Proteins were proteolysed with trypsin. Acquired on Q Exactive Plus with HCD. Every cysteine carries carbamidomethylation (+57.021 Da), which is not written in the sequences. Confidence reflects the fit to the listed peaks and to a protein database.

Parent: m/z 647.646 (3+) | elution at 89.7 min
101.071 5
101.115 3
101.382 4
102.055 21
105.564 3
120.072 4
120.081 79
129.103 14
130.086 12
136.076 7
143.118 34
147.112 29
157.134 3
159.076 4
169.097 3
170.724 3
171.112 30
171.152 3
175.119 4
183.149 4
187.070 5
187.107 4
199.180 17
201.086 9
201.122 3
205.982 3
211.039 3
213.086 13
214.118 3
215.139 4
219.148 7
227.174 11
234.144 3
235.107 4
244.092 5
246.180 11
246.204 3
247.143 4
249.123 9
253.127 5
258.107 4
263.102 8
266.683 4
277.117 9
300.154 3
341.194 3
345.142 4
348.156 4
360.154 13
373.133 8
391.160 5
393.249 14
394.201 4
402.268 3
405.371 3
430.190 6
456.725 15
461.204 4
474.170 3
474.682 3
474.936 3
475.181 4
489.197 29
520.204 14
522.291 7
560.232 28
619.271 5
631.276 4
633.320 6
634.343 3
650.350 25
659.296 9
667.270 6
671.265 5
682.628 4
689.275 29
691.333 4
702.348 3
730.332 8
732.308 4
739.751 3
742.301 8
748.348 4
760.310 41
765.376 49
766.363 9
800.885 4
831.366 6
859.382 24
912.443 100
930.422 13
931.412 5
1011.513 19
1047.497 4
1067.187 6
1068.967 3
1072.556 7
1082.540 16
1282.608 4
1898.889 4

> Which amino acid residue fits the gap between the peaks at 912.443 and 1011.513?
The difference is 99.070, which corresponds to valine (V), residue mass 99.068.

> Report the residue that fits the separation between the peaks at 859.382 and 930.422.
The gap amounts to 71.040; the matching residue is alanine (A) at residue mass 71.037.

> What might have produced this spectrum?
VAPDFEAEAVFDQEFVK
ID confidence: near certain

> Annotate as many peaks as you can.
y1+ 147.112 | y2+ 246.180 | y3+ 393.249 | y4+ 522.291 | y5+ 650.350 | y6+ 765.376 | y7+ 912.443 | y7++ 456.725 | y8+ 1011.513 | y9+ 1082.540 | b2+ 171.112 | b6+ 659.296 | b7+ 730.332 | b8+ 859.382 | b9+ 930.422 | y1-H2O+ 129.103 | y1-NH3+ 130.086 | y5-NH3+ 633.320 | y6-NH3+ 748.348 | a2+ 143.118 | a7+ 702.348 | AP internal 169.097 | EA internal 201.086 | PD internal 213.086 | VF-CO internal 219.148 | DF-CO internal 235.107 | DQ internal 244.092 | VF internal 247.143 | FE-CO internal 249.123 | QE internal 258.107 | DF internal 263.102 | FE internal 277.117 | EAV internal 300.154 | FEA internal 348.156 | PDF internal 360.154 | DQE internal 373.133 | FDQ internal 391.160 | PDFE internal 489.197 | FDQE internal 520.204 | PDFEA internal 560.232 | PDFEAE internal 689.275 | imm Q 101.071 | imm E 102.055 | imm F 120.081

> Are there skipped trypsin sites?
Count: 0.